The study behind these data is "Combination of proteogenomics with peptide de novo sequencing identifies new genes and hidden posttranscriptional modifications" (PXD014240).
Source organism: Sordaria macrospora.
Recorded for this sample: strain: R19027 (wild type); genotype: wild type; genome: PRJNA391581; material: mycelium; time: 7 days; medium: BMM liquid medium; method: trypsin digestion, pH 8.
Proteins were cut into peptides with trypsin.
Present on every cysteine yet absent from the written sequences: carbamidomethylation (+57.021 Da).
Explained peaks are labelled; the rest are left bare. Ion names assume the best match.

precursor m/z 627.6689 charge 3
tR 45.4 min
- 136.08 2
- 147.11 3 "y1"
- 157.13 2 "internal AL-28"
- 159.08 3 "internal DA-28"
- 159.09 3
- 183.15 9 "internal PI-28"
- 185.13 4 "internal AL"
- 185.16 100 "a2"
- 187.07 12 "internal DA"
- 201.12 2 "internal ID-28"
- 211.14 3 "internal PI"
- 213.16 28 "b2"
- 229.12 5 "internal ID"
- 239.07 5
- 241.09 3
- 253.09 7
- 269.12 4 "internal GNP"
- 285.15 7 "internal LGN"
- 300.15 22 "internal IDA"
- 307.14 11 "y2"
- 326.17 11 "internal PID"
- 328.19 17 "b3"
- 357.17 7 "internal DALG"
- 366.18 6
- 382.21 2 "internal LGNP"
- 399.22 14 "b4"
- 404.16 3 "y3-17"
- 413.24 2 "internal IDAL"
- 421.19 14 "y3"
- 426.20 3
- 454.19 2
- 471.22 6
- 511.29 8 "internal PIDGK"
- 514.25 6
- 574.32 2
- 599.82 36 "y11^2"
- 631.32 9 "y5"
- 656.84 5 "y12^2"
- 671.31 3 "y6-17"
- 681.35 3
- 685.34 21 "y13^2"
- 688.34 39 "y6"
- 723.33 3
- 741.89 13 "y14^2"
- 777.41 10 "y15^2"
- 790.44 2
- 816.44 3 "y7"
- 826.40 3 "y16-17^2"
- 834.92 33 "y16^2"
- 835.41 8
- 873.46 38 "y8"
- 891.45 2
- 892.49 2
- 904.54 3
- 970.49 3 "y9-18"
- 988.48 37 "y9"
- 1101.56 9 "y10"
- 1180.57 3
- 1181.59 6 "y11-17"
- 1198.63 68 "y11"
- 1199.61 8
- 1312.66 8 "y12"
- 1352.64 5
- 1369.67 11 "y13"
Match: VIDALGNPIDGKGPINCK 0.99
Mass error: +1.2 ppm; Neutral mass: 1879.985 Da; Order not shown by the fragments: V1-I2, P14-I15